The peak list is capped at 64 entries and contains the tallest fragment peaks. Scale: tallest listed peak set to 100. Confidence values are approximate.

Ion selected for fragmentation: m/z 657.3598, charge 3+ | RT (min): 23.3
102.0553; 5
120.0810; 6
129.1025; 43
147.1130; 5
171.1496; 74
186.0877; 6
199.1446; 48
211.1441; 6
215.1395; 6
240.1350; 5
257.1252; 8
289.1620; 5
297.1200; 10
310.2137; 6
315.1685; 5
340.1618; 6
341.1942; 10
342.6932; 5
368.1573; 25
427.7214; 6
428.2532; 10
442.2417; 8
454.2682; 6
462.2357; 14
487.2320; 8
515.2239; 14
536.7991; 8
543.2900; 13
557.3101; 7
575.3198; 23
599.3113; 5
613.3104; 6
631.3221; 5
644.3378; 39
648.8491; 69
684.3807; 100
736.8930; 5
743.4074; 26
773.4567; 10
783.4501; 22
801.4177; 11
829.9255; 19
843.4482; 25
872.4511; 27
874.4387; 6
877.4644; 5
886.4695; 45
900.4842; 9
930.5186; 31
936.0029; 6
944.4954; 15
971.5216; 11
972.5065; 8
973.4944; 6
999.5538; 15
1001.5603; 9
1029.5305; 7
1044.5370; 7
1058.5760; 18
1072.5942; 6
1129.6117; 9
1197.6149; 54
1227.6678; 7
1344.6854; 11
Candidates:
#1 VVIGEKFPEVEVTTTHGK [confident]
Mods: none
Monoisotopic mass: 1969.0520 Da
Mass error: +2.8 ppm
Intensity explained: 52%
Cleavages seen: 15 of 17
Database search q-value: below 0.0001
Protein: Peroxiredoxin (MMP1174, Q6LY19)
Residues: 2-19
Species: Methanococcus maripaludis
Neutral mass: 1969.058 Da
Residues whose order the peaks leave open: P8-E9, H16-G17
Annotation:
102.0553; 5 (imm(E))
120.0810; 6 (imm(F))
129.1025; 43 (y1-H2O)
147.1130; 5 (y1)
171.1496; 74 (a2)
186.0877; 6 (unassigned)
199.1446; 48 (b2)
211.1441; 6 (unassigned)
215.1395; 6 (unassigned)
240.1350; 5 (unassigned)
257.1252; 8 (unassigned)
289.1620; 5 (unassigned)
297.1200; 10 (unassigned)
310.2137; 6 (unassigned)
315.1685; 5 (int. GEK)
340.1618; 6 (int. TTH)
341.1942; 10 (y3)
342.6932; 5 (unassigned)
368.1573; 25 (unassigned)
427.7214; 6 (y8-H2O²⁺)
428.2532; 10 (int. IGEK)
442.2417; 8 (y4)
454.2682; 6 (unassigned)
462.2357; 14 (int. GEKF)
487.2320; 8 (unassigned)
515.2239; 14 (unassigned)
536.7991; 8 (unassigned)
543.2900; 13 (y5)
557.3101; 7 (unassigned)
575.3198; 23 (unassigned)
599.3113; 5 (y11²⁺)
613.3104; 6 (unassigned)
631.3221; 5 (unassigned)
644.3378; 39 (y6)
648.8491; 69 (unassigned)
684.3807; 100 (unassigned)
736.8930; 5 (y13²⁺)
743.4074; 26 (y7)
773.4567; 10 (b7)
783.4501; 22 (unassigned)
801.4177; 11 (y14²⁺)
829.9255; 19 (y15²⁺)
843.4482; 25 (unassigned)
872.4511; 27 (y8)
874.4387; 6 (unassigned)
877.4644; 5 (y16-H2O²⁺)
886.4695; 45 (y16²⁺)
900.4842; 9 (unassigned)
930.5186; 31 (unassigned)
936.0029; 6 (y17²⁺)
944.4954; 15 (unassigned)
971.5216; 11 (y9)
972.5065; 8 (unassigned)
973.4944; 6 (unassigned)
999.5538; 15 (b9)
1001.5603; 9 (unassigned)
1029.5305; 7 (unassigned)
1044.5370; 7 (unassigned)
1058.5760; 18 (unassigned)
1072.5942; 6 (unassigned)
1129.6117; 9 (unassigned)
1197.6149; 54 (y11)
1227.6678; 7 (b11)
1344.6854; 11 (y12)

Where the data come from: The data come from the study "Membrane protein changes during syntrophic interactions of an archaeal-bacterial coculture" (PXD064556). Species listed for the study: Nitratidesulfovibrio vulgaris str. Hildenborough and Methanococcus maripaludis S2. The sample: treatment: monoculture; material: whole cells; medium: CCMA medium, anaerobic, 37 °C; time: stationary phase. The proteins were cleaved with trypsin. MS2 spectra: HCD, acquired on Orbitrap Exploris 480.